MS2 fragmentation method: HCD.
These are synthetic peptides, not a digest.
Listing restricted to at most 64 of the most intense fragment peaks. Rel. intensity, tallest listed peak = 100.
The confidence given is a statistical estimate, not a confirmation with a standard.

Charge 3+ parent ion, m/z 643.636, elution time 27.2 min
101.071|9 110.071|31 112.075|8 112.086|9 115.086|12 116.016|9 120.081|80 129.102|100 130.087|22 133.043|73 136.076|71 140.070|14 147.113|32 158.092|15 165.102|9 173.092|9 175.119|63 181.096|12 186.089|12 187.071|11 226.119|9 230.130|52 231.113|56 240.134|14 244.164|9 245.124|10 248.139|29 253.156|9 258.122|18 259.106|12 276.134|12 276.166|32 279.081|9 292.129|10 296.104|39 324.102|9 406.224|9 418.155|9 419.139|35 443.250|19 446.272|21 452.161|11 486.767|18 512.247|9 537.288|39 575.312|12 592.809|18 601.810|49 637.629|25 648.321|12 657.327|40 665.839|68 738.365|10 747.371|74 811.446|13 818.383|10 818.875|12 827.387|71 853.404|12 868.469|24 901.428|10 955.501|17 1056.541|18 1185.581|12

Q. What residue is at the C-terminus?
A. Arginine (R).

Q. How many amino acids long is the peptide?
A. It has 16 residues.

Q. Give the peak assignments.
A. a1 101.071, R-NH3 immonium 112.086, F immonium 120.081, C(cam) immonium 133.043, Y immonium 136.076, y1-NH3 158.092, y1 175.119, y2-NH3 245.124, a2 248.139, b2-H2O 258.122, b2-NH3 259.106, b2 276.134, internal YQ 292.129, internal C[Carbamidomethyl]Y-CO 296.104, internal C[Carbamidomethyl]Y 324.102, y7-NH3^2+ 406.224, b3-H2O 418.155, b3-NH3 419.139, y8^2+ 443.250, y4 446.272, internal C[Carbamidomethyl]YQ 452.161, y9^2+ 486.767, y10^2+ 537.288, y5 575.312, y11-H2O^2+ 592.809, y11^2+ 601.810, precursor-H2O^3+ 637.629, y12-NH3^2+ 657.327, y12^2+ 665.839, y13-H2O^2+ 738.365, y13^2+ 747.371, y7-NH3 811.446, y14-H2O^2+ 818.383, y14-NH3^2+ 818.875, y14^2+ 827.387, y8-NH3 868.469, y9-NH3 955.501, y10-NH3 1056.541, y11-NH3 1185.581

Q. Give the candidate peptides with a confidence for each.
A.
- QFC[Carbamidomethyl]YQETSGPREALSR (very high)

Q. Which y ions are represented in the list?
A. y1, y4, y5, y8, y9, y10, y11, y12, y13 and y14.

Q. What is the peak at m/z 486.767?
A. The ion at m/z 486.767 is y9^2+, corresponding to the last 9 residues (SGPREALSR), charge 2+.

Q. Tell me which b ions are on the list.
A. b2.